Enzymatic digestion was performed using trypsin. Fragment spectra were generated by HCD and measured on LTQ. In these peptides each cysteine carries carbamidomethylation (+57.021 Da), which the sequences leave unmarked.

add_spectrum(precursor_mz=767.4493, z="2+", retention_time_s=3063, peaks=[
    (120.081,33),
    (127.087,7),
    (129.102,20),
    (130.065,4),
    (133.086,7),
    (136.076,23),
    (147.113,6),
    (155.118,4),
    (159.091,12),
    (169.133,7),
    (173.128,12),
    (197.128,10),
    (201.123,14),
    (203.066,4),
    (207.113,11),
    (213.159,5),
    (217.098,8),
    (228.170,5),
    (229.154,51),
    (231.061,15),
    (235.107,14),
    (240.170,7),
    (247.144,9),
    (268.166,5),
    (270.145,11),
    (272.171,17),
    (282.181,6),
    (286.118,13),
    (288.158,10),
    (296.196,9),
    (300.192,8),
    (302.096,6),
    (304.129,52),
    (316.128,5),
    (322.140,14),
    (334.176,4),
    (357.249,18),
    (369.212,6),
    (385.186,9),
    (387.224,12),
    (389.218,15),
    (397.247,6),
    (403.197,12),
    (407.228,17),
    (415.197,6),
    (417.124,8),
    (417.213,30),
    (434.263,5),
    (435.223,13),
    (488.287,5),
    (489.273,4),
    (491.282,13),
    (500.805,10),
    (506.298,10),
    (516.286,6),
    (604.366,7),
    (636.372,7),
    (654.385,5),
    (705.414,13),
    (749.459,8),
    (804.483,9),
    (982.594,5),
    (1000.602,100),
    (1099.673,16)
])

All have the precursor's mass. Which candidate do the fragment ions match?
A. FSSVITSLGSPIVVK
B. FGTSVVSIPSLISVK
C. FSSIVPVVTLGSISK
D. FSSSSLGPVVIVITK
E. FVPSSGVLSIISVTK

It's C: FSSIVPVVTLGSISK. Compare the matched b and y ions: 5 for A, 1 for B, 12 for C, 3 for D and 3 for E.

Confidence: 0.99
Ion assignments: 147.113 = y1 +K, 434.263 = y4 +SIS, 491.282 = y5 +G, 604.366 = y6 +L, 705.414 = y7 +T, 804.483 = y8 +V, 1000.602 = y10 +PV, 500.805 = y10²⁺, 1099.673 = y11 +V, 235.107 = b2 +FS, 322.140 = b3 +S, 435.223 = b4 +I, 129.102 = y1-H2O, 982.594 = y10-H2O, 217.098 = b2-H2O, 304.129 = b3-H2O, 417.213 = b4-H2O, 516.286 = b5-H2O, 207.113 = a2, 407.228 = a4, 169.133 = internal-VP-CO, 173.128 = internal-SI-CO, 197.128 = internal-VP, 201.123 = internal-SI, 213.159 = internal-IV, 270.145 = internal-SSI-H2O, 282.181 = internal-SIV-H2O, 288.158 = internal-SSI, 296.196 = internal-VPV, 300.192 = internal-SIV, 387.224 = internal-SSIV, 397.247 = internal-SIVP, 120.081 = imm F